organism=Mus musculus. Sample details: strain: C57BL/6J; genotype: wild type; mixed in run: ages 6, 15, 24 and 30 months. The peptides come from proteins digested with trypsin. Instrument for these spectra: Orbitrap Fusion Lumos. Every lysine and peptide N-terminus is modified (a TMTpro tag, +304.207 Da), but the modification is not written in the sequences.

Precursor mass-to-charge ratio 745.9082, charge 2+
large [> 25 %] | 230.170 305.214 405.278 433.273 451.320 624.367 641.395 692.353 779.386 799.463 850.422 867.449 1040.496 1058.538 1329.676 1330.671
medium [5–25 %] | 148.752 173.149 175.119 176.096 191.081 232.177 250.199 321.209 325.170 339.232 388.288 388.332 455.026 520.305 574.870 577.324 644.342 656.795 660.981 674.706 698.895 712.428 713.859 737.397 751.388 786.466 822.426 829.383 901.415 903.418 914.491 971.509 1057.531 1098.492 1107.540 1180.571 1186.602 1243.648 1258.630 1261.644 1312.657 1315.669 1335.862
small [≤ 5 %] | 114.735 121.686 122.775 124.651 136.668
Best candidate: QSGDSAW[+3.9949]K
How sure: 0.90
Molecular formula: C52[13C]14H105N13[15N]4O21
Calculated monoisotopic mass: 1489.8022 Da
Matched intensity: 58%
Bonds covered: 7 of 7
Protein's organism: Mus musculus
Assigned peaks: 305.214 is tag ion; 405.278 is a1; 433.273 is b1; 451.320 is y1; 520.305 is b2; 577.324 is b3; 624.367 is y2-NH3; 641.395 is y2; 692.353 is b4; 712.428 is y3; 737.397 is p-NH3++; 751.388 is a5; 779.386 is b5; 799.463 is y4; 822.426 is a6; 850.422 is b6; 914.491 is y5; 971.509 is y6; 1040.496 is b7; 1058.538 is y7